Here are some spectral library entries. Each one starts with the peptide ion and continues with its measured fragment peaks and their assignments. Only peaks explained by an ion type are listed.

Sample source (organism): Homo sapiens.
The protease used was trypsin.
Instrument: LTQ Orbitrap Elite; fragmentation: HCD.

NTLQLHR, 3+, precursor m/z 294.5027
[156.592, 295] y2++;[158.092, 50] y1-NH3;[175.119, 999] y1;[188.101, 82] a2;[213.134, 155] y3++
[223.154, 51] int(LH-CO);[242.149, 98] int(LQ);[251.151, 53] int(LH);[268.650, 840] y4-NH3++;[277.164, 134] y4++
[312.178, 765] y2;[333.705, 187] y5++;[425.261, 779] y3;[439.231, 43] b4-H2O;[535.308, 51] y4-H2O
[536.293, 256] y4-NH3;[553.319, 645] y4;[666.401, 47] y5
Probability correct: 0.99